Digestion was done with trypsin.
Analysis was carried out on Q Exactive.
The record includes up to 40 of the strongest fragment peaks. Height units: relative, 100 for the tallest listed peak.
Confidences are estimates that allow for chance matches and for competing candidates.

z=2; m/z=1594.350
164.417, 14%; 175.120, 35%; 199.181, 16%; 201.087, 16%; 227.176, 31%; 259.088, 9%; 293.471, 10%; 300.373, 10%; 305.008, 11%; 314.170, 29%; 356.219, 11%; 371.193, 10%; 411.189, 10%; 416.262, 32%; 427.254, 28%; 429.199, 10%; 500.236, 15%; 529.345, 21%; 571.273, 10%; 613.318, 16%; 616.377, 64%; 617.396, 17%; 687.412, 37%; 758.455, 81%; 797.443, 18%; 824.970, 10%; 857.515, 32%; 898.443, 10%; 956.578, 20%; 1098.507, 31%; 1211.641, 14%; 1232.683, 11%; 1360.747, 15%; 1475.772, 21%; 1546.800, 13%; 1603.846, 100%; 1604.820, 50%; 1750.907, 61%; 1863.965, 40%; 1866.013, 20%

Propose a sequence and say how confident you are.
LIEALDAAEGDLLLFGADQFEVVAASLGALR
Confidence: very high, 99%

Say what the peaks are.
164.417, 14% [none]; 175.120, 35% [y1]; 199.181, 16% [a2]; 201.087, 16% [int EA]; 227.176, 31% [b2]; 259.088, 9% [none]; 293.471, 10% [none]; 300.373, 10% [none]; 305.008, 11% [none]; 314.170, 29% [int IEA]; 356.219, 11% [b3]; 371.193, 10% [int ALDA]; 411.189, 10% [none]; 416.262, 32% [y4]; 427.254, 28% [b4]; 429.199, 10% [int EALD]; 500.236, 15% [none]; 529.345, 21% [y5]; 571.273, 10% [none]; 613.318, 16% [none]; 616.377, 64% [y6]; 617.396, 17% [none]; 687.412, 37% [y7]; 758.455, 81% [y8]; 797.443, 18% [b8]; 824.970, 10% [none]; 857.515, 32% [y9]; 898.443, 10% [none]; 956.578, 20% [y10]; 1098.507, 31% [none]; 1211.641, 14% [none]; 1232.683, 11% [y12]; 1360.747, 15% [y13]; 1475.772, 21% [y14]; 1546.800, 13% [y15]; 1603.846, 100% [y16]; 1604.820, 50% [none]; 1750.907, 61% [y17]; 1863.965, 40% [y18]; 1866.013, 20% [none]

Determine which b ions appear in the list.
b2, b3, b4 and b8.

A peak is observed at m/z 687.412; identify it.
Peak m/z 687.412 -> y7: the last 7 residues (ASLGALR), charge 1+.

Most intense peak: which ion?
m/z: 1603.846 | Ion: y16 | Description: the last 16 residues (GADQFEVVAASLGALR), charge 1+